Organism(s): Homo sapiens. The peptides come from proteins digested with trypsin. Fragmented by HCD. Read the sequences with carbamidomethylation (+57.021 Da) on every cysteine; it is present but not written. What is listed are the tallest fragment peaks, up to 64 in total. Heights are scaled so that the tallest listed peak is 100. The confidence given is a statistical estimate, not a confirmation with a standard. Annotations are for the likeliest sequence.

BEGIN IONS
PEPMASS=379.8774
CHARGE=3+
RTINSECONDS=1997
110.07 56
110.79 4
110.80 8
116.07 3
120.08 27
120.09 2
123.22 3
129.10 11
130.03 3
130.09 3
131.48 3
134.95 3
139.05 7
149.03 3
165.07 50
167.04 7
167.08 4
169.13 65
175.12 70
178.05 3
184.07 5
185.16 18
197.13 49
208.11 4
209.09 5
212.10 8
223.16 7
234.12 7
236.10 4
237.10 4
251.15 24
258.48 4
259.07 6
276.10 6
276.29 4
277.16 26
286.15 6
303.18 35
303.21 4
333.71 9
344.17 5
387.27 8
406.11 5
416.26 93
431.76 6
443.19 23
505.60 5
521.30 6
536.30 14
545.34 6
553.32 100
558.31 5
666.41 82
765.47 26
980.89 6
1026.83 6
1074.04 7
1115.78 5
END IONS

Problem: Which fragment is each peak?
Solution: 175.12 -> y1, 303.18 -> y2, 416.26 -> y3, 553.32 -> y4, 277.16 -> y4^2, 666.41 -> y5, 333.71 -> y5^2, 765.47 -> y6, 431.76 -> y7^2, 276.10 -> b2, 286.15 -> y2-NH3, 536.30 -> y4-NH3, 212.10 -> b2-CH4SO, 259.07 -> b2-NH3, 521.30 -> b5-CH4SO, 169.13 -> int PV-CO, 197.13 -> int PV, 223.16 -> int IH-CO, 251.15 -> int IH, 110.07 -> imm H

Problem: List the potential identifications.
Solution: M[Oxidation]QPVIHLQR
Certainty: firm